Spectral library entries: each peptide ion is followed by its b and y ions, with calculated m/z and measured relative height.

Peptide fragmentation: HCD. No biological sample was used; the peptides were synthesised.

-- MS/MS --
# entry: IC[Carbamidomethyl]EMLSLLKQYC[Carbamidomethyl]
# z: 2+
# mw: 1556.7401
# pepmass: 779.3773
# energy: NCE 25
m/z (Th)	Int. %	assignment
1444.663	5	y11
1379.706	27	b11
1284.633	41	y10
1216.643	35	b10
1088.584	7	b9
1024.550	44	y8
960.489	17	b8
911.466	100	y7
847.405	19	b7
824.433	34	y6
734.321	12	b6
722.835	15	y11^2
711.349	54	y5
690.357	10	b11^2
647.289	25	b5
608.825	14	b10^2
598.265	68	y4
534.205	54	b4
470.170	18	y3
403.165	53	b3
342.112	51	y2
274.122	63	b2
179.048	69	y1

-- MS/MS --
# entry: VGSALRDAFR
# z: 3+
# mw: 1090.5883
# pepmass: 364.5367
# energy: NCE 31
m/z (Th)	Int. %	assignment
508.251	10	y4
496.767	100	y9^2
468.257	17	y8^2
459.246	1	b9^2
424.741	4	y7^2
393.224	17	y3
389.222	3	y6^2
332.680	1	y5^2
322.187	3	y2
244.129	1	b3
175.119	15	y1
157.097	3	b2

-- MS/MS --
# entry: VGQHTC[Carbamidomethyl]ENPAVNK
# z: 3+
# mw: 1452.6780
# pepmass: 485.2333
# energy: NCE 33
m/z (Th)	Int. %	assignment
1032.478	8	y9
931.430	6	y8
926.378	18	b8
812.336	17	b7
771.400	5	y7
683.293	12	b6
677.812	24	y12^2
642.357	9	y6
585.272	12	y10^2
528.314	100	y5
523.262	7	b5
463.693	10	b8^2
431.261	28	y4
422.215	6	b4
406.671	8	b7^2
360.224	27	y3
264.661	62	y5^2
261.156	44	y2
157.097	9	b2
147.113	11	y1

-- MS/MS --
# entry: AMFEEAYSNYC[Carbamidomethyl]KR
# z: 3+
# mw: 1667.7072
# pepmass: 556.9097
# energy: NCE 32
m/z (Th)	Int. %	assignment
1190.526	31	y9
1061.483	45	y8
990.446	69	y7
827.383	100	y6
740.351	29	y5
733.822	62	y11^2
660.288	35	y10^2
626.308	24	y4
595.767	43	y9^2
531.245	23	y8^2
495.727	32	y7^2
463.245	15	y3
414.195	10	y6^2
370.679	4	y5^2
303.214	4	y2
203.085	40	b2
175.119	30	y1

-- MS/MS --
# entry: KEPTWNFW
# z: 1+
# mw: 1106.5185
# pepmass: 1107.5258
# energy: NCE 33
m/z (Th)	Int. %	assignment
979.431	4	y7
903.436	26	b7
850.388	100	y6
756.367	21	b6
753.336	4	y5
652.288	12	y4
642.325	44	b5
466.208	11	y3
456.245	22	b4
355.198	5	b3
352.166	43	y2
258.145	38	b2
205.097	12	y1

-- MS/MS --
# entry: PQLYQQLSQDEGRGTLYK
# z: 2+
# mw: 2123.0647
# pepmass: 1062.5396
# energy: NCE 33
m/z (Th)	Int. %	assignment
1622.813	5	y14
1494.755	9	y13
1366.696	18	y12
1253.612	35	y11
1201.585	5	b10
1166.580	9	y10
1038.521	15	y9
989.487	4	b17^2
958.499	3	b8
949.984	9	y16^2
923.495	35	y8
871.467	9	b7
794.452	17	y7
758.383	12	b6
630.325	17	b5
581.329	4	y5
502.266	26	b4
339.203	74	b3
310.176	12	y2
226.119	100	b2
147.113	4	y1

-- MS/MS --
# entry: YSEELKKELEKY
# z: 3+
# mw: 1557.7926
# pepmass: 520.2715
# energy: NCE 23
m/z (Th)	Int. %	assignment
698.372	100	y11^2
689.367	15	b11^2
681.345	3	y5
654.856	46	y10^2
590.335	11	y9^2
525.813	5	y8^2
439.219	2	y3
310.176	3	y2
251.103	13	b2
182.081	9	y1

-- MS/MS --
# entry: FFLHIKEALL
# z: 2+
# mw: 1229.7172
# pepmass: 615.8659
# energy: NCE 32
m/z (Th)	Int. %	assignment
1099.630	10	b9
986.546	52	b8
936.588	18	y8
915.509	21	b7
823.504	47	y7
786.466	12	b6
686.445	30	y6
658.371	43	b5
573.361	44	y5
550.319	18	b9^2
545.287	60	b4
542.332	12	y9^2
493.777	28	b8^2
468.797	22	y8^2
458.258	7	b7^2
445.266	3	y4
412.255	38	y7^2
408.228	8	b3
393.737	2	b6^2
295.144	100	b2
245.186	47	y2
132.102	43	y1